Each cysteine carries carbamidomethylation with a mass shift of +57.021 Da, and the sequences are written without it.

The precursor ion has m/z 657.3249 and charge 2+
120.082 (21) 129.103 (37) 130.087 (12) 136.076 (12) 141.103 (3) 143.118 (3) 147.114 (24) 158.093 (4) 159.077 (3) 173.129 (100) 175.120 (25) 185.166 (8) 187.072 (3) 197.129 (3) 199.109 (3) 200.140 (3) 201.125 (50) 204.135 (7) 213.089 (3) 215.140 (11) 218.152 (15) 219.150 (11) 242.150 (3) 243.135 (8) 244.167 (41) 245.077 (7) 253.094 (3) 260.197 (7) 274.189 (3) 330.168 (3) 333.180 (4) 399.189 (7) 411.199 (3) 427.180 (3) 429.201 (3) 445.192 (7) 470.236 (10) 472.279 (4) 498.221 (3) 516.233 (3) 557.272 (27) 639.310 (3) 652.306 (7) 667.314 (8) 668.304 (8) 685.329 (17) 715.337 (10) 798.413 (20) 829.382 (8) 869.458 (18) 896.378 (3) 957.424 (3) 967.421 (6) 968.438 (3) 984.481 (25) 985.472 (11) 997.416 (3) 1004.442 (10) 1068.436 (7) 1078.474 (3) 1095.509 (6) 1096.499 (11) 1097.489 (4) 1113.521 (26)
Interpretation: SLEDALQSHDAK (prob. 99%)
Modifications: none
Monoisotopic mass: 1312.6259 Da
Precursor error: +7.1 ppm
Explained intensity: 66%
Backbone bonds with an ion: 10 of 11
Order not shown by the fragments: S1-L2
Marked peaks:
m/z 147.114: y1
m/z 218.152: y2
m/z 333.180: y3
m/z 470.236: y4
m/z 557.272: y5
m/z 685.329: y6
m/z 798.413: y7
m/z 869.458: y8
m/z 984.481: y9
m/z 1113.521: y10
m/z 201.125: b2
m/z 330.168: b3
m/z 445.192: b4
m/z 516.233: b5
m/z 1096.499: b10
m/z 129.103: y1-H2O
m/z 130.087: y1-NH3
m/z 200.140: y2-H2O
m/z 667.314: y6-H2O
m/z 668.304: y6-NH3
m/z 1095.509: y10-H2O
m/z 427.180: b4-H2O
m/z 498.221: b5-H2O
m/z 1078.474: b10-H2O
m/z 173.129: a2
m/z 159.077: int DA-CO
m/z 187.072: int DA
m/z 215.140: int LE-CO
m/z 242.150: int LQ
m/z 243.135: int LE
m/z 245.077: int ED
m/z 253.094: int HD
m/z 429.201: int LEDA

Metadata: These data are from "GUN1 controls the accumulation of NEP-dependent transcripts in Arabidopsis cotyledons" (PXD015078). Source organism: Arabidopsis thaliana. Sample conditions: strain: Col-0; genotype: wild type; material: seedlings (cotyledons); treatment: lincomycin; time: 6 days after sowing; extract: soluble protein fraction. The digesting enzyme was trypsin. The measurements were made on Q Exactive.